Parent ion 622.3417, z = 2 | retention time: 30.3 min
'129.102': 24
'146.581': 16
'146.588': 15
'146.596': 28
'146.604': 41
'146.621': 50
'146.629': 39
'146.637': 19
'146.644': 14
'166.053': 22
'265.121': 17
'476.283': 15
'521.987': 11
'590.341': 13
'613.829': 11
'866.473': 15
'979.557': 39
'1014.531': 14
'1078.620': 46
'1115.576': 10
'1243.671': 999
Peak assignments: y1 (166.053), y2 (265.121), precursor-64(2+) (590.341), precursor-17(2+) (613.829), b7 (866.473), b8 (979.557), y8 (1014.531), b9 (1078.620), y9 (1115.576), precursor (1243.671)
Putative peptide: KTKEELHLVM(ox)
Confidence: probable, 90%
Theoretical neutral mass: 1242.6642 Da
Mass error: +3.7 ppm
Matched intensity: 81%
Protein match: Ezrin (EZR, P15311)
Species: Homo sapiens
Measured neutral mass: 1242.669 Da

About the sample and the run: The analysed material came from Homo sapiens. The sample: run type: fraction series; strain: SK-N-MC expressing HLA-A*02:01; material: cells; health: Ewing sarcoma; treatment: untreated; extract: HLA class I peptides (bb7.2 immunoprecipitation); fraction: 1. Protease treatment was omitted before the peptides were measured. For these measurements the instrument was Orbitrap Fusion.